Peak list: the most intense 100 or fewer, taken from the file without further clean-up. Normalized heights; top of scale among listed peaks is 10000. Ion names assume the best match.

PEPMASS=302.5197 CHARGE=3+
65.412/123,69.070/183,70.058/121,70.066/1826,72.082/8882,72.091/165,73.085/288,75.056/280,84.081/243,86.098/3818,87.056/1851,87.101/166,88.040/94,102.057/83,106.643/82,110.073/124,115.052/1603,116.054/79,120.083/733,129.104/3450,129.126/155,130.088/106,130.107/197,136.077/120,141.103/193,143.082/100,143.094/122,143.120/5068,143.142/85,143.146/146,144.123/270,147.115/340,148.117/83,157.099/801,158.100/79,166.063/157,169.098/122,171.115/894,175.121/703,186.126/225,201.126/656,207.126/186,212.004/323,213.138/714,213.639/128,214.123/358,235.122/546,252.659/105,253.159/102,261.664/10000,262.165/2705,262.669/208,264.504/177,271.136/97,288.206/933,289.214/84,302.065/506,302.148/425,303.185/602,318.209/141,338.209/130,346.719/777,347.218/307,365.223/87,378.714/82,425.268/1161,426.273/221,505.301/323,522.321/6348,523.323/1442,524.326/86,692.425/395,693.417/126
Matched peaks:
175.121: y1
288.206: y2
425.268: y3
213.138: y3++
522.321: y4
261.664: y4++
318.209: y5++
692.425: y6
346.719: y6++
264.504: y7+++
115.052: b2
214.123: b3
505.301: y4-NH3
338.209: y6-NH3++
87.056: a2
186.126: a3
129.104: GV-CO internal
143.120: GI-CO internal
157.099: GV internal
171.115: GI internal
207.126: PH-CO internal
235.122: PH internal
70.066: immonium P
72.082: immonium V
86.098: immonium L/I
110.073: immonium H
73.085: immonium V 13C
87.101: immonium L/I 13C
116.054: b2 13C
130.107: GV-CO internal 13C
144.123: GI-CO internal 13C
213.639: y3++ 13C
262.165: y4++ 13C
262.669: y4++ 13C2
347.218: y6++ 13C
426.273: y3 13C
523.323: y4 13C
524.326: y4 13C2
Peptide: GGVGIPHIR
Estimated confidence: 0.99
Lower-ranked matches: none
Modifications: none; Formula: C40H68N14O10; Theoretical neutral mass: 904.5243 Da; Precursor error: +14.3 ppm; Explained intensity: 89%; Cleavages seen: 7 of 8; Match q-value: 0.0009; Neutral mass: 904.537 Da; Peptide ends: one end was not made by the enzyme; Order not shown by the fragments: none

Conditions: Species sampled: Homo sapiens. Protein cleavage by trypsin. Tandem mass spectra were obtained on Q Exactive by means of HCD fragmentation.